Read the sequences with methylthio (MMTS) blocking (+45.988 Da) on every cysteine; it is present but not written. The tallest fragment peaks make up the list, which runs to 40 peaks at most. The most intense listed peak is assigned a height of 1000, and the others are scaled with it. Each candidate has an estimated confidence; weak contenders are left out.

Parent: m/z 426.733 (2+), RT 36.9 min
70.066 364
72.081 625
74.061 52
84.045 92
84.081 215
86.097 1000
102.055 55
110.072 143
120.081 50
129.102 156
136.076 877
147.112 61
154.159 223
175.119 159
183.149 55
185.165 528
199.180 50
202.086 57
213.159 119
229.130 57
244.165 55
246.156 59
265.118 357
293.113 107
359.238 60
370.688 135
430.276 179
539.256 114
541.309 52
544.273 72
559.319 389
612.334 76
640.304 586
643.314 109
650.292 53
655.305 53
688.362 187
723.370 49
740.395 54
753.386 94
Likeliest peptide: VLTNYSR
Conf.: 98%
PTMs: none | Molecular formula: C37H61N11O12 | Calculated mass: 851.4501 Da | Explained intensity: 53% | Cleavages seen: 4 of 6 | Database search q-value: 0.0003 | Protein: Cytochrome c oxidase assembly protein COX20, mitochondrial (COX20, Q04935) | Position in protein: 28-34 | Species: Saccharomyces cerevisiae | Residues whose order the peaks leave open: N4-S6
Ion assignments: 86.097 [imm L/I], 136.076 [imm Y], 72.081 [imm V], 640.304 [y5], 185.165 [a2], 175.119 [y1], 213.159 [b2], 539.256 [y4], 753.386 [y6], 74.061 [imm T]
Further peaks fit a co-eluting peptide: YEEAIAR, 2+, precursor 426.22. Ions: 246.156 [y2], 293.113 [b2], 359.238 [y3], 430.276 [y4], 559.319 [y5], 688.362 [y6]

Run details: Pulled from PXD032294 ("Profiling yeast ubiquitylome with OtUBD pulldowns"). This one is from Saccharomyces cerevisiae. Sample conditions: material: whole cell lysate, affinity pulldown eluate; medium: YPD; time: mid-exponential phase. The sample was digested using trypsin. Instrument | Q Exactive.